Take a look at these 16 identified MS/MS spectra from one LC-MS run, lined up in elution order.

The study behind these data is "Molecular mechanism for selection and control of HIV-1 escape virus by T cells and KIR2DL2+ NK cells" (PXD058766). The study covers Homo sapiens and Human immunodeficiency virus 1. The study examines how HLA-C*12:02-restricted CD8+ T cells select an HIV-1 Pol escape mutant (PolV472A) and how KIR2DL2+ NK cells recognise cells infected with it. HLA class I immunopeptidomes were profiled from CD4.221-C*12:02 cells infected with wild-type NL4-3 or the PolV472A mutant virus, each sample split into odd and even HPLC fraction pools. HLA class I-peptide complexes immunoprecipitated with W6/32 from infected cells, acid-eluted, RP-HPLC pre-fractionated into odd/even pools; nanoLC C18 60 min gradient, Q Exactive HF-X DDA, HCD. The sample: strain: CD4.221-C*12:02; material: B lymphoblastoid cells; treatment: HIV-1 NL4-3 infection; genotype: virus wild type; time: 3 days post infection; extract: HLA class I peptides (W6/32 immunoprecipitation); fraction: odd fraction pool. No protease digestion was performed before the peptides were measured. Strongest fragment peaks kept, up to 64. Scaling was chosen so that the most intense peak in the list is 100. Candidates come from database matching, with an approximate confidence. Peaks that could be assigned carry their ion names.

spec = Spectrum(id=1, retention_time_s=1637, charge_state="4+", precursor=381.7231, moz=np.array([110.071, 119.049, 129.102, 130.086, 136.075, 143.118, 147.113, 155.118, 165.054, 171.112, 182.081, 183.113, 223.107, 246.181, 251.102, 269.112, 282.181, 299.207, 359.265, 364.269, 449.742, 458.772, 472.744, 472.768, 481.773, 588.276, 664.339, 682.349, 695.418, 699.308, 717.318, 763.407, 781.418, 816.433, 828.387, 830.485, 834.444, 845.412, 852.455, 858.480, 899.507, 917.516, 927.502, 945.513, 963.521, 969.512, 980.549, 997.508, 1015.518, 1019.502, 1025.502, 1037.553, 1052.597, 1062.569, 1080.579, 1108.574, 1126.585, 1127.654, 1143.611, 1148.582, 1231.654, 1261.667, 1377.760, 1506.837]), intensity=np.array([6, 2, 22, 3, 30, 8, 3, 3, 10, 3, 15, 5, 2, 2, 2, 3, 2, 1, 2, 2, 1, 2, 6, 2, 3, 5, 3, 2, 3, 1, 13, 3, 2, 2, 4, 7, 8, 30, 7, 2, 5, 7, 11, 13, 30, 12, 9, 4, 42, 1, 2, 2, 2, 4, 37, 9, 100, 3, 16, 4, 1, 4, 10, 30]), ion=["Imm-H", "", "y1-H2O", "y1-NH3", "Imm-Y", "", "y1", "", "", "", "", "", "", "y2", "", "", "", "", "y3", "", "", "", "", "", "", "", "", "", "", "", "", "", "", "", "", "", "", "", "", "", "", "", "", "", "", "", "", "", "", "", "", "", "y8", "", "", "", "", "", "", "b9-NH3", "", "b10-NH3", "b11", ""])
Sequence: KETLHKQYHLVK (high, 90%)
Matched intensity: 15%; Source protein: Legumain (LGMN, Q99538); Observed mass: 1522.863 Da; Residues the ladder does not order: K1-L4, H5-H9
Likely co-fragmented peptide: KAVKERYSY/3 at m/z 381.88, with y1 182.081, y2 269.112, b3 299.207, y4 588.276, y5 717.318, y6 845.412, y8 1015.518

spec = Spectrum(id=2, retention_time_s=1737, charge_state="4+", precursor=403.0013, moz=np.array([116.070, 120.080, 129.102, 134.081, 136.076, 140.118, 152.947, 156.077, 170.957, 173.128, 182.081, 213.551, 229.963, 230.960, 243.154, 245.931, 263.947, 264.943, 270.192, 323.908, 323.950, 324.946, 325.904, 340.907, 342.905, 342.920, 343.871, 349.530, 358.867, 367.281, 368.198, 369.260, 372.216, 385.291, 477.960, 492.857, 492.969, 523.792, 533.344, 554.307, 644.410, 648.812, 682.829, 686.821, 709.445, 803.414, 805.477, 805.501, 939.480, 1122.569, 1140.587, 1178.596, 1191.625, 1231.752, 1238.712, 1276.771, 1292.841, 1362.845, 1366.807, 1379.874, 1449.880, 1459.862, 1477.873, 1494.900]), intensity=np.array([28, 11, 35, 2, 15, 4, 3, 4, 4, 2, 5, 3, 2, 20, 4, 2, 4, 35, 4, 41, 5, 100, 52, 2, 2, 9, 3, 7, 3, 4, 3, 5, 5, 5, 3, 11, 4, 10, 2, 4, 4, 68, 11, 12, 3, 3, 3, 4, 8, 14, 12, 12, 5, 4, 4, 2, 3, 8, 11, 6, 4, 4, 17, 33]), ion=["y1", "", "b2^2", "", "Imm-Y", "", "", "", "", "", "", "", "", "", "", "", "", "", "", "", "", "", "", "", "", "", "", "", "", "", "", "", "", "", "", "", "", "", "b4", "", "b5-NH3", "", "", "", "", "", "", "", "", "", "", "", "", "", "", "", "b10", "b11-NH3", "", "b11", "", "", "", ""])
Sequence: KKIYKYKKVLSNP (high, 90%)
Matched intensity: 14%; Source protein: C-Maf-inducing protein (CMIP, Q8IY22); Observed mass: 1607.976 Da; Residues the ladder does not order: I3-Y4, K5-L10

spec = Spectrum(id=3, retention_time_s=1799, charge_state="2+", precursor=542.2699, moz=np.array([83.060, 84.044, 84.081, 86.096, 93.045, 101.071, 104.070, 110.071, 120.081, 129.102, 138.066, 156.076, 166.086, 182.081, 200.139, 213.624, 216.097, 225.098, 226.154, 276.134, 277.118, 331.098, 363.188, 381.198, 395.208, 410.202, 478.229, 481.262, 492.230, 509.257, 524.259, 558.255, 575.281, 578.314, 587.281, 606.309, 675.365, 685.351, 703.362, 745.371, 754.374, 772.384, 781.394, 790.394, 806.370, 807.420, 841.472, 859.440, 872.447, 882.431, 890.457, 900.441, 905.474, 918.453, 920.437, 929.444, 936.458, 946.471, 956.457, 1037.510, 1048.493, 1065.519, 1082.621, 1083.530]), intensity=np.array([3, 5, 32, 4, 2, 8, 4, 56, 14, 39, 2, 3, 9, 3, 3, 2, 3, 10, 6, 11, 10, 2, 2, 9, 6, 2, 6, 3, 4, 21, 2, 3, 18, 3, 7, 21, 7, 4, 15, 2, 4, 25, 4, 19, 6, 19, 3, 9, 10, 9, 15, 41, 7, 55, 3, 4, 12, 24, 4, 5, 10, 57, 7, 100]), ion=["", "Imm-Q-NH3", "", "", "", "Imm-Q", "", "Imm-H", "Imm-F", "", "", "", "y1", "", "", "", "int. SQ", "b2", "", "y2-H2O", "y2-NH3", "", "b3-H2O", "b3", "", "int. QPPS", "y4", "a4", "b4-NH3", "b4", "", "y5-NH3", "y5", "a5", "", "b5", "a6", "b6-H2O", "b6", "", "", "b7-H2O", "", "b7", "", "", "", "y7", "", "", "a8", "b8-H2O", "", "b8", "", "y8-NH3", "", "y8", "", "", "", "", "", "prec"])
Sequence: HSRQPPSQF (very high, 99%)
Matched intensity: 66%; Source protein: DNA replication licensing factor MCM7 (MCM7, P33993); Observed mass: 1082.525 Da; Residues the ladder does not order: none

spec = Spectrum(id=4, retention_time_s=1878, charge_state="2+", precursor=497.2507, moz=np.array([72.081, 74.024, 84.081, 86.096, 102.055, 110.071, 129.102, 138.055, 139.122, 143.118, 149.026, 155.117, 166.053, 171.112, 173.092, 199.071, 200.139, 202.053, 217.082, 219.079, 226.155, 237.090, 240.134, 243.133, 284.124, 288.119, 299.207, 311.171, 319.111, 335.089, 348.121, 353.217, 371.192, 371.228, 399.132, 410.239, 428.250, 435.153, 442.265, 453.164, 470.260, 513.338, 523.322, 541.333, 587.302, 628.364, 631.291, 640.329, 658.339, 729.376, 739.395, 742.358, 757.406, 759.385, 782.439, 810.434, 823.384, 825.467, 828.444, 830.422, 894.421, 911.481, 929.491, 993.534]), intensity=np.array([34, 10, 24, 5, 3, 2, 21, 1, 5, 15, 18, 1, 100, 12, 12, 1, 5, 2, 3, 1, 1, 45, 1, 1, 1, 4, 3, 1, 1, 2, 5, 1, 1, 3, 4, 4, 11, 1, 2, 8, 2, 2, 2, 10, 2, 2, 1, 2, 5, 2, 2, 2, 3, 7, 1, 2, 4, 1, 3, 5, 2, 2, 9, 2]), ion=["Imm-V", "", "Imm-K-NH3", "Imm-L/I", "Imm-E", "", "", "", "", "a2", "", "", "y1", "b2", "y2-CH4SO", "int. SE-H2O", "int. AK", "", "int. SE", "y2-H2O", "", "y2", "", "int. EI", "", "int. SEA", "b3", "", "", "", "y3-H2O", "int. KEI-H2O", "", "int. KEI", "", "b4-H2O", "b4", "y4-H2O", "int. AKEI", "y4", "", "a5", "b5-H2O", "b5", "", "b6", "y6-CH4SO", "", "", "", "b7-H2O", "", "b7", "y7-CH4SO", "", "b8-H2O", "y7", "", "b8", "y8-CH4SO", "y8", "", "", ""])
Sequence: VAKEISEAM(ox) (very high, 99%)
Matched intensity: 77%; Source protein: Kinetochore-associated protein NSL1 homolog (NSL1, Q96IY1); Observed mass: 992.487 Da; Residues the ladder does not order: none

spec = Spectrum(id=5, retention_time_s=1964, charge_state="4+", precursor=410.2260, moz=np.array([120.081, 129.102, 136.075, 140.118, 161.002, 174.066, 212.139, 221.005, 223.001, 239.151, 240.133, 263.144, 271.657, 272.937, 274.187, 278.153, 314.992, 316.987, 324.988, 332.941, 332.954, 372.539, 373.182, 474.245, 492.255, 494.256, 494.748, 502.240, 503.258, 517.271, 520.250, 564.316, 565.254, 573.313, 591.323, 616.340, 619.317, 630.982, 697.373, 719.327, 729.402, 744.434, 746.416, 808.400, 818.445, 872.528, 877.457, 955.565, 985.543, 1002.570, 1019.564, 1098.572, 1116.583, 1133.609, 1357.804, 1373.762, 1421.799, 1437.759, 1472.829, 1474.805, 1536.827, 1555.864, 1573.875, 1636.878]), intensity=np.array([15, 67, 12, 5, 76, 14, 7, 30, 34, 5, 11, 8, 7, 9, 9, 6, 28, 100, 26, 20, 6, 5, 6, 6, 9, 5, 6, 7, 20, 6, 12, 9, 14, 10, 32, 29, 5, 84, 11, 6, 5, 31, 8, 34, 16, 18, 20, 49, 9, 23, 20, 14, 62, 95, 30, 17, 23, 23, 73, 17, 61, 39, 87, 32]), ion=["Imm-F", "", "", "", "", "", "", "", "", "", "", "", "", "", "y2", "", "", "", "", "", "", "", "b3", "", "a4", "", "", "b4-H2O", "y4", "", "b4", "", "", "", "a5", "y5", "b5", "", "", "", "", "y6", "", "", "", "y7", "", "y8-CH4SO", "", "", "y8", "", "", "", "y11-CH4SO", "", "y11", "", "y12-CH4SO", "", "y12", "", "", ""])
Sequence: TDRFVM(ox)KKLNDRV (very high, 99%)
Matched intensity: 28%; Source protein: Transferrin receptor protein 1 (TFRC, P02786); Observed mass: 1636.875 Da; Residues the ladder does not order: N10-D11, R12-V13

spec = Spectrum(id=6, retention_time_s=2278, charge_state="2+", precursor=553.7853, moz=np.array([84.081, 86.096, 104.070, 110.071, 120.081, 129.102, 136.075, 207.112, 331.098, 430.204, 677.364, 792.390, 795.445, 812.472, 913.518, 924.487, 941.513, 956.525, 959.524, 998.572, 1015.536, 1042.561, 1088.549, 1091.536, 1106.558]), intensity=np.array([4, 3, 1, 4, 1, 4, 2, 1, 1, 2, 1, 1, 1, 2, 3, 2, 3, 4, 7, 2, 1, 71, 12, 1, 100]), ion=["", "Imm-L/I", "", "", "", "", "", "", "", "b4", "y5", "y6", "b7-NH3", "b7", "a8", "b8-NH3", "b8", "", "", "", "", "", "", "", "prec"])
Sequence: SARDLLREM(ox) (high, 90%)
Matched intensity: 50%; Source protein: Serine/threonine-protein kinase ULK3 (ULK3, Q6PHR2); Observed mass: 1105.556 Da; Residues the ladder does not order: S1-R3, L5-R7

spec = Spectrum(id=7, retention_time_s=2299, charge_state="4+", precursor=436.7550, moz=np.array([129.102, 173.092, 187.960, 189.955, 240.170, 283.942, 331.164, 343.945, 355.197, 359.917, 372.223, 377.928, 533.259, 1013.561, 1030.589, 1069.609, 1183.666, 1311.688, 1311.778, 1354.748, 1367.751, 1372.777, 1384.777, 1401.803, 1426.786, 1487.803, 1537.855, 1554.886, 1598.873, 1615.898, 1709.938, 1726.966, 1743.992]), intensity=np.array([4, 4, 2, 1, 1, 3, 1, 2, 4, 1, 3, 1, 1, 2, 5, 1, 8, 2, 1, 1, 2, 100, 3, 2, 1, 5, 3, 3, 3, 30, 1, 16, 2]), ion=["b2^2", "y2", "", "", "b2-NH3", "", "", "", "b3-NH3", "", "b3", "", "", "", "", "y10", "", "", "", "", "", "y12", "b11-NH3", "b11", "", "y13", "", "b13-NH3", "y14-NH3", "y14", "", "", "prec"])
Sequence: KKDFRSVRLRDLGPG (high, 90%)
Matched intensity: 75%; Source protein: Agrin (AGRN, O00468); Observed mass: 1742.991 Da; Residues the ladder does not order: F4-R5, S6-D11, L12-G13, P14-G15

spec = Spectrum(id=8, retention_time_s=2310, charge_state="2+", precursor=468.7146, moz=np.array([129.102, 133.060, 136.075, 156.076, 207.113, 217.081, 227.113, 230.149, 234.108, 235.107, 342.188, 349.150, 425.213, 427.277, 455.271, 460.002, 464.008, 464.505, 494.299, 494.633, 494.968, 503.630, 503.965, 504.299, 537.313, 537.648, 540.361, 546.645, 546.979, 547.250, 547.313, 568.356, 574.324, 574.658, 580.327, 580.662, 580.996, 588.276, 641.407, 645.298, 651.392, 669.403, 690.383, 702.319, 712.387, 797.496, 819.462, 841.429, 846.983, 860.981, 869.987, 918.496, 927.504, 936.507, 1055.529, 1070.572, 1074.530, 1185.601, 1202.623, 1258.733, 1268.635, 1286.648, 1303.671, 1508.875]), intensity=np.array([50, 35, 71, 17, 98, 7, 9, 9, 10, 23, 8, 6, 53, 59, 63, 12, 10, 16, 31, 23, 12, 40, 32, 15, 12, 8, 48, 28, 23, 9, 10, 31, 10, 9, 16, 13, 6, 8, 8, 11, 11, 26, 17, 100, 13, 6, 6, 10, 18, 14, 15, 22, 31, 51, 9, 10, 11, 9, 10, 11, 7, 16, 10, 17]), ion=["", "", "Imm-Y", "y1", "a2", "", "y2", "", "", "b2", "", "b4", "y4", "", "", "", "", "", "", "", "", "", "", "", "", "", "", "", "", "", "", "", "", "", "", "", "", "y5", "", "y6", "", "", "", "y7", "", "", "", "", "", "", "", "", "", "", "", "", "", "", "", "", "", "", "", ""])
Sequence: AYGGYPTAH (very high, 99%)
Matched intensity: 28%; Source protein: Zinc finger RNA-binding protein (ZFR, Q96KR1); Observed mass: 935.415 Da; Residues the ladder does not order: A1-Y2, P6-T7

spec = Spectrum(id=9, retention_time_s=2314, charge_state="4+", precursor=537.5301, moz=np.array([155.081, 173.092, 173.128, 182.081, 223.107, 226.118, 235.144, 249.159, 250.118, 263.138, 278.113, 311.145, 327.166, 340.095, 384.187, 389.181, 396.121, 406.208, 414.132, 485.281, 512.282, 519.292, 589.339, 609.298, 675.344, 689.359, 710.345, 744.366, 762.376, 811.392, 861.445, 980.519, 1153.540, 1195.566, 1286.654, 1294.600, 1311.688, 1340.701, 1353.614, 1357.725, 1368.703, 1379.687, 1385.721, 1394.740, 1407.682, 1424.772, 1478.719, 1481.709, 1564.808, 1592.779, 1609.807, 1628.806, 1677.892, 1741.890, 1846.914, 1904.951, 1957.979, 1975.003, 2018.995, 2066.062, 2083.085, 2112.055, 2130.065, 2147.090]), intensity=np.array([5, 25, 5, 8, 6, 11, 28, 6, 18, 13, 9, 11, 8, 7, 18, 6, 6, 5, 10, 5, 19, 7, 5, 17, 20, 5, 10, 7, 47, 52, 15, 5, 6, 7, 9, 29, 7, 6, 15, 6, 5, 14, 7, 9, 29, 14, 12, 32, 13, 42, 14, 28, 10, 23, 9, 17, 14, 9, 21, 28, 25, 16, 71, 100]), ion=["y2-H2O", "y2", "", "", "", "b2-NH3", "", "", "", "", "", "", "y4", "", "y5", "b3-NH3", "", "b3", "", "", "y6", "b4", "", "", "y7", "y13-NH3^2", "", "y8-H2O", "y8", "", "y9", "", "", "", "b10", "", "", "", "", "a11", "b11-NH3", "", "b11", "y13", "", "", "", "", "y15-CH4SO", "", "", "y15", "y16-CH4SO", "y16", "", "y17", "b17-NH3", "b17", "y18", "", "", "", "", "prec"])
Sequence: KNYLSM(ox)NKYKVSYKGPGPG (very high, 99%)
Matched intensity: 44%; Source protein: Beta-galactoside alpha-2,6-sialyltransferase 1 (ST6GAL1, P15907); Observed mass: 2146.091 Da; Residues the ladder does not order: S5-M6, N7-K10, P16-G17, P18-G19

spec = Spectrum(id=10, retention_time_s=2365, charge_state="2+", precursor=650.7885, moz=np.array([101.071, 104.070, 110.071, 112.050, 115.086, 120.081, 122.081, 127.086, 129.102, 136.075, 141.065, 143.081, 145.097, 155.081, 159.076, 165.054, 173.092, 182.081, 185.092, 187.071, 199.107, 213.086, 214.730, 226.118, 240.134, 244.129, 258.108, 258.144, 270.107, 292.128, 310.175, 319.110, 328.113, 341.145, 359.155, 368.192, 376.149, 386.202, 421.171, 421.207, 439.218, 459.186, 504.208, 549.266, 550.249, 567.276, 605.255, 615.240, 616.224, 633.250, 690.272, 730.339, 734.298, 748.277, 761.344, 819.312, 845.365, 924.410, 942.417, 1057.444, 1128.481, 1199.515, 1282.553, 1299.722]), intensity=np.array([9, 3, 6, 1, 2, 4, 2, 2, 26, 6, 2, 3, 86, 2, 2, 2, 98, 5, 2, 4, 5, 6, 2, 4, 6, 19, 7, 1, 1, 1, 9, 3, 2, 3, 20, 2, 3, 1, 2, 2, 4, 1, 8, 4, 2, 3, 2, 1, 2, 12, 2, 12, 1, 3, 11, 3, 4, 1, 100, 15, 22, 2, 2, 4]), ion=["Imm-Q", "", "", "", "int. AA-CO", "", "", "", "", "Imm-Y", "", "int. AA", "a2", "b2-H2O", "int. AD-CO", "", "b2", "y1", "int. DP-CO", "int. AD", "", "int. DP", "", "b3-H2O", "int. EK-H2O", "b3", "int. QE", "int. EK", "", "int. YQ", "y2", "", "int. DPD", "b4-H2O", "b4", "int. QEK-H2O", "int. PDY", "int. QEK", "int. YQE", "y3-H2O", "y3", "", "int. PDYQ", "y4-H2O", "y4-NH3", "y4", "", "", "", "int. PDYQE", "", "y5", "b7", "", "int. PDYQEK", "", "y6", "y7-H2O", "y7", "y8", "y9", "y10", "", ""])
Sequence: TAADPDYQEKY (very high, 99%)
Matched intensity: 87%; Source protein: Polyadenylate-binding protein-interacting protein 1 (PAIP1, Q9H074); Observed mass: 1299.562 Da; Residues the ladder does not order: none

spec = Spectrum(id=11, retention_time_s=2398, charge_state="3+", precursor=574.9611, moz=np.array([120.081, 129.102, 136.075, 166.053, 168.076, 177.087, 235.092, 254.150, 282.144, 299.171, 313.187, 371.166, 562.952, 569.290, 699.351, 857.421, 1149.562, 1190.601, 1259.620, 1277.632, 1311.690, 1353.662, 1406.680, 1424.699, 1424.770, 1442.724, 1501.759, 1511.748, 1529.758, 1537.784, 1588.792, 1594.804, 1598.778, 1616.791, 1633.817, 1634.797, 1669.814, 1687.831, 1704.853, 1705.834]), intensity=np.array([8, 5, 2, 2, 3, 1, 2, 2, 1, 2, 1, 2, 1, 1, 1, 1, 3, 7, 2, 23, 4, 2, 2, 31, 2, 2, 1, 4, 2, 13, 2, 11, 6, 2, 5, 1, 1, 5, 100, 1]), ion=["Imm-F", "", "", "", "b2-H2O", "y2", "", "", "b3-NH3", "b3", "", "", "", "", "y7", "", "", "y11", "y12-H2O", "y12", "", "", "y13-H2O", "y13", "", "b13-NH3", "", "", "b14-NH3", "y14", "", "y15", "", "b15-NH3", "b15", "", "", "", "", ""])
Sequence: QGIFSSRTFHRAASSA (very high, 99%)
Matched intensity: 43%; Source protein: Secretory carrier-associated membrane protein 2 (SCAMP2, O15127); Observed mass: 1721.861 Da; Residues the ladder does not order: S6-F9, H10-S14

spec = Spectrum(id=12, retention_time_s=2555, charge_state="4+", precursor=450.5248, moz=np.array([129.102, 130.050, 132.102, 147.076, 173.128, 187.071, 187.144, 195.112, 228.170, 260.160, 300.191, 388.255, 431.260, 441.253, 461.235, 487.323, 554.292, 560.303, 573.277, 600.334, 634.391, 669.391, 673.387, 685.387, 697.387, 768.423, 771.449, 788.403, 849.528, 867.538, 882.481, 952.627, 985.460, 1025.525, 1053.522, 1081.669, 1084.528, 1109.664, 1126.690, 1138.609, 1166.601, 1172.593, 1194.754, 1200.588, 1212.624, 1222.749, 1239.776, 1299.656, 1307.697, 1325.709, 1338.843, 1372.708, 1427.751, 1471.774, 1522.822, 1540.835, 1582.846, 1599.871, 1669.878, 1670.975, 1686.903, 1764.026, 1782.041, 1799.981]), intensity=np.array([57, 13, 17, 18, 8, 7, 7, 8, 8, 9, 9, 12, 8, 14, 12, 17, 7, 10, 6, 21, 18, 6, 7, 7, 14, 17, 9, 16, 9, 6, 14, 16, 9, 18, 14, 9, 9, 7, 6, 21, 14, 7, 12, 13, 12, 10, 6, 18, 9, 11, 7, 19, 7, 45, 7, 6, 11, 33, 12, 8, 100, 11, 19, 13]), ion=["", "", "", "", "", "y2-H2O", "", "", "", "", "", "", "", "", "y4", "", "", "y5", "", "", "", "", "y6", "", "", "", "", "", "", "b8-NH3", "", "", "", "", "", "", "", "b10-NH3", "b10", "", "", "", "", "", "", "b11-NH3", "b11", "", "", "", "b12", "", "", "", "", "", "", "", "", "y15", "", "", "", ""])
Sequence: KIRVTSKALELVKQEG (high, 90%)
Matched intensity: 10%; Source protein: Phospholipid transfer protein (PLTP, P55058); Observed mass: 1798.070 Da; Residues the ladder does not order: I2-E10, K13-G16

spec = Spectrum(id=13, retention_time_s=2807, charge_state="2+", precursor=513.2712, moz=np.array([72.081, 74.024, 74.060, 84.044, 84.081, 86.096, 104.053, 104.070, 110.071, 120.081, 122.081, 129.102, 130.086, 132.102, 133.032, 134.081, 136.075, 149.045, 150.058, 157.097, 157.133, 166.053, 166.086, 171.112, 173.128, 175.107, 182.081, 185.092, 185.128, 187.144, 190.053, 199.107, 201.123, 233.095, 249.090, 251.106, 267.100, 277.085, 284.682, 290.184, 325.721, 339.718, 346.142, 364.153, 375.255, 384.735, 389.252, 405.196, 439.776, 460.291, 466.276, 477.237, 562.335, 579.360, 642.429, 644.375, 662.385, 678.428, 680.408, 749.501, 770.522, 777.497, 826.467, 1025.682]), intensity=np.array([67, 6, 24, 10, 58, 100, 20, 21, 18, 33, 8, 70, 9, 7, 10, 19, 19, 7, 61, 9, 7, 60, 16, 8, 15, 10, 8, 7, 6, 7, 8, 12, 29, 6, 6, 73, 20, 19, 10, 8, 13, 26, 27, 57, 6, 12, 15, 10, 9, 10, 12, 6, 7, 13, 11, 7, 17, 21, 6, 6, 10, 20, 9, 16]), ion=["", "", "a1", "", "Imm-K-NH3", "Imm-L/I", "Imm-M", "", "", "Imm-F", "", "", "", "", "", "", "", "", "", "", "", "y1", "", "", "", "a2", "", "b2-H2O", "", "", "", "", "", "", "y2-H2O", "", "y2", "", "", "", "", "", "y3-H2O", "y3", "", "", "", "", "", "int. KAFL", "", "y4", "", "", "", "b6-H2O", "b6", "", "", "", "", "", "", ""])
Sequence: TTKAFLPTM(ox) (very high, 99%)
Matched intensity: 37%; Source protein: Retinol dehydrogenase 10 (RDH10, Q8IZV5); Observed mass: 1024.528 Da; Residues the ladder does not order: T1-F5

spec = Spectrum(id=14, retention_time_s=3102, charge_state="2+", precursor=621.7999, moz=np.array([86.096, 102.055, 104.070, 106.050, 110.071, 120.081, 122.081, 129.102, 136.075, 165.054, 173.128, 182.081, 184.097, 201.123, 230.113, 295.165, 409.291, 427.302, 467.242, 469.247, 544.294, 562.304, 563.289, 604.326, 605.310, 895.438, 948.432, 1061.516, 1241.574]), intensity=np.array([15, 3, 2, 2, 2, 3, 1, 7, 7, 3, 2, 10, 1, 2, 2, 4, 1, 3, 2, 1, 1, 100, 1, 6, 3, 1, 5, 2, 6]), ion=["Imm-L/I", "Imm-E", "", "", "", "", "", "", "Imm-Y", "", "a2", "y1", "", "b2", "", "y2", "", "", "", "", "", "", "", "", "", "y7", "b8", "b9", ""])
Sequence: LSM(ox)DEKVELY (high, 90%)
Matched intensity: 25%; Source protein: Cytochrome c oxidase subunit 4 isoform 1, mitochondrial (COX4I1, P13073); Observed mass: 1241.585 Da; Residues the ladder does not order: L1-S2, D4-E8

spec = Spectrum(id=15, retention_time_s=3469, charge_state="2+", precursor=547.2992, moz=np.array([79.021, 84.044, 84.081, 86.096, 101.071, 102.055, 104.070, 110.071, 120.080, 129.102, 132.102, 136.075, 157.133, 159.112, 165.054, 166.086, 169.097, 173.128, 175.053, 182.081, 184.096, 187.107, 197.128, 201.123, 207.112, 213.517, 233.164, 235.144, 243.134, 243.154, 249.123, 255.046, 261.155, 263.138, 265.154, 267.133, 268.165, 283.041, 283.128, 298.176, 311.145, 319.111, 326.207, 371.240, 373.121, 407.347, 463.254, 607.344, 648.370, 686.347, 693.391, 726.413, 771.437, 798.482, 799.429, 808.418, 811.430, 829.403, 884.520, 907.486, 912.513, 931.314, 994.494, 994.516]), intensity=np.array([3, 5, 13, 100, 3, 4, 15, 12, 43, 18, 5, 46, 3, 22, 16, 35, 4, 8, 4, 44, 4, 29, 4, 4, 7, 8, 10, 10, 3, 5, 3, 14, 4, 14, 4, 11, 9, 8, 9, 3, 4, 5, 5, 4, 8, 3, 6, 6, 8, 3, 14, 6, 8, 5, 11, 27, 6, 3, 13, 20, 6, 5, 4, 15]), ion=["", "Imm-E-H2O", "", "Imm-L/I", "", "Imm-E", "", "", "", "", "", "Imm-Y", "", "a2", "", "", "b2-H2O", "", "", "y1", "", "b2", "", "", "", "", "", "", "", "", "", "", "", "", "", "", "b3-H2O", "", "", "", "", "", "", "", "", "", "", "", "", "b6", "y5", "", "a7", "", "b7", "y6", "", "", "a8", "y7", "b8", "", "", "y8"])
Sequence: VSVDERLIY (very high, 99%)
Matched intensity: 50%; Source protein: PRELI domain containing protein 3B (PRELID3B, Q9Y3B1); Observed mass: 1092.584 Da; Residues the ladder does not order: E5-R6

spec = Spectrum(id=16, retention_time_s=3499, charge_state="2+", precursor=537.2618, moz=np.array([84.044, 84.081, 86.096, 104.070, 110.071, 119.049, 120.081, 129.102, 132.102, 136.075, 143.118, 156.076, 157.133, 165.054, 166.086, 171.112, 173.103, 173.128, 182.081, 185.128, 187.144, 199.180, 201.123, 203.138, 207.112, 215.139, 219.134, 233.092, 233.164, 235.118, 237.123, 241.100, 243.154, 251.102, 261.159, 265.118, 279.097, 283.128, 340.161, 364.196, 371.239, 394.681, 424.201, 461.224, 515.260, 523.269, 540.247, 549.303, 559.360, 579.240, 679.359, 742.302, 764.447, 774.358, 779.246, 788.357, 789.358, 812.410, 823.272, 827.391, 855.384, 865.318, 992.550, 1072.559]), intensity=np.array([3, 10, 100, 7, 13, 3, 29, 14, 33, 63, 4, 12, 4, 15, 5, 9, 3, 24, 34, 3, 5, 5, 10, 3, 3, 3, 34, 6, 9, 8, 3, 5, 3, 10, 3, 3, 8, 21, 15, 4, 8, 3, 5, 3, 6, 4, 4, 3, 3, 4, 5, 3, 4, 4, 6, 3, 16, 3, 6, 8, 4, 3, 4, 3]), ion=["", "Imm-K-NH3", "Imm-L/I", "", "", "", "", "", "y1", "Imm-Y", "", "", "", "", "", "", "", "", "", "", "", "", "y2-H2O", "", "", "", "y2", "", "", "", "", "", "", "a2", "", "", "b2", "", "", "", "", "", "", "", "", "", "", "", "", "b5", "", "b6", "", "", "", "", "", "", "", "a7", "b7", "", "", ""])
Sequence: YDGKDYISL (very high, 99%)
Matched intensity: 43%; Source protein: HLA class I histocompatibility antigen, alpha chain F (HLA-F, P30511); Observed mass: 1072.509 Da; Residues the ladder does not order: Y1-D2, G3-D5